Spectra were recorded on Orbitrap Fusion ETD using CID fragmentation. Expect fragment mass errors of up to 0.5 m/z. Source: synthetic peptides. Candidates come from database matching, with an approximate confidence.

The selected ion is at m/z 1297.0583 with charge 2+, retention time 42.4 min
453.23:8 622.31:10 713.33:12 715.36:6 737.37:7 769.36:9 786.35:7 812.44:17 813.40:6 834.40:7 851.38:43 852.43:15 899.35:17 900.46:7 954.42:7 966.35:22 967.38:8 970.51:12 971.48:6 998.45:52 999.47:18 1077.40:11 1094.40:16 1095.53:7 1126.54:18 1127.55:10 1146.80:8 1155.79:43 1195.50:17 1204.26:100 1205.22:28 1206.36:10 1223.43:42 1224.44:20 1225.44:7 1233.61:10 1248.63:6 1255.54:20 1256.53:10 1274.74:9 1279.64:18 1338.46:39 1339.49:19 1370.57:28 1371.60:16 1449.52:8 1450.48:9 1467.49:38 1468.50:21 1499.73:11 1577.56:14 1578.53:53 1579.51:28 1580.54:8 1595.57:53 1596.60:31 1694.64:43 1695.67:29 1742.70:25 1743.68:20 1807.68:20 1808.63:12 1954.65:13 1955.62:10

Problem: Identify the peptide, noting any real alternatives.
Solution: WPPEEFLVQEDEQDNC(cam)EETAK
Match confidence: firm
Other possibilities: none

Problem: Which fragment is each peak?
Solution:
737.37  y6
786.35  b6
834.40  y7-NH3
851.38  y7
852.43  y7 iso1
899.35  b7
900.46  b7 iso1
966.35  y8
967.38  y8 iso1
970.51  a8
998.45  b8
999.47  b8 iso1
1077.40  y9-NH3
1094.40  y9
1095.53  y9 iso1
1126.54  b9
1127.55  b9 iso1
1155.79  y19++
1204.26  y20++
1223.43  y10
1224.44  y10 iso1
1255.54  b10
1256.53  b10 iso1
1338.46  y11
1339.49  y11 iso1
1370.57  b11
1371.60  b11 iso1
1449.52  y12-H2O
1450.48  y12-NH3
1467.49  y12
1468.50  y12 iso1
1499.73  b12
1577.56  y13-H2O
1578.53  y13-NH3
1579.51  y13-NH3 iso1
1595.57  y13
1596.60  y13 iso1
1694.64  y14
1695.67  y14 iso1
1742.70  b14
1743.68  b14 iso1
1807.68  y15
1808.63  y15 iso1
1954.65  y16
1955.62  y16 iso1